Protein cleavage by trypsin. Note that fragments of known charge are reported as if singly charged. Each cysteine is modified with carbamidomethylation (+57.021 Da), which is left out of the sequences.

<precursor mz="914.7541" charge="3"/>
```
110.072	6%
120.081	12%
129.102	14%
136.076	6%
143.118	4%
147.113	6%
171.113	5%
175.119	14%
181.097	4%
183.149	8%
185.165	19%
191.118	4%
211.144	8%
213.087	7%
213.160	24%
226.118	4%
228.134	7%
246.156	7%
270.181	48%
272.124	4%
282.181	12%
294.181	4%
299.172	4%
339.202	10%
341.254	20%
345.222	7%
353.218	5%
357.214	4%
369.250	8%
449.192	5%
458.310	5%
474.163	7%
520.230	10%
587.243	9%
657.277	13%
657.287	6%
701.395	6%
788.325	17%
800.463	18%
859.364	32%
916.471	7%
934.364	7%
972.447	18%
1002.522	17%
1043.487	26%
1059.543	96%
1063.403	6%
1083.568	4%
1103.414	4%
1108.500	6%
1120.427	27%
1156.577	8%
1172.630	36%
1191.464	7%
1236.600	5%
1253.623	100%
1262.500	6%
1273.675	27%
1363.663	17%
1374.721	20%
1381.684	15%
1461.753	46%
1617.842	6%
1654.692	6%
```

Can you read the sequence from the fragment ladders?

The precursor m/z of 914.7541 at charge 3+ translates to a neutral mass of 2741.240 Da.

y series, reading in from the C-terminus, initial value water plus a proton (19.018):
y1 175.119: +156.101 = R
y3 449.192: +274.073 = a mass that would fit C(+57.02) + N
y4 520.230: +71.038 = A
y5 657.287: +137.057 = H
y6 788.325: +131.038 = M
y7 859.364: +71.039 = A
y8 972.447: +113.083 = L/I
y9 1043.487: +71.040 = A
y10 1156.577: +113.090 = L/I
y11 1253.623: +97.046 = P
y12 1381.684: +128.061 = Q
Step from the final y ion to the whole peptide (MH+): 1360.56 = a gap of unknown composition

Take a proton (1.007) as the start and read the b series from the N-terminus:
b? 474.163: +473.156 = a gap of unknown composition
b? 587.243: +113.080 = L/I
b? 934.364: +347.121 = a gap of unknown composition
b? 1063.403: +129.039 = E
b? 1120.427: +57.024 = G
b? 1191.464: +71.037 = A
b? 1262.500: +71.036 = A

Between the cleavages of b 1262.500 and y 1381.684, by the precursor mass: 99.07 = V

From these steps alone: {473.156}L{347.121}EGAAVQPLALAMHA{274.073}R. I and L are not distinguished.

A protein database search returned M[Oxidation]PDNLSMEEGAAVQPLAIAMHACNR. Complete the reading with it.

M[Oxidation]PDN accounts for the 473.156 gap (calc. 473.158).
SME accounts for the 347.121 gap (calc. 347.115).
C[Carbamidomethyl]N accounts for the 274.073 gap (calc. 274.074).
The whole peptide comes to 2741.239 Da, against 2741.240 measured.

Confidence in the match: 98%
Interpreted peaks: 110.07 is imm(H), 175.12 is y1, 181.10 is b2-CH4SO, 282.18 is internal PLA, 299.17 is internal AVQ, 339.20 is internal QPL, 369.25 is internal LAIA, 449.19 is y3, 474.16 is b4, 520.23 is y4, 587.24 is b5, 657.29 is y5, 788.33 is y6, 859.36 is y7, 934.36 is b8, 972.45 is y8, 1043.49 is y9, 1063.40 is b9, 1120.43 is b10, 1156.58 is y10, 1191.46 is b11, 1236.60 is y11-NH3, 1253.62 is y11, 1262.50 is b12, 1381.68 is y12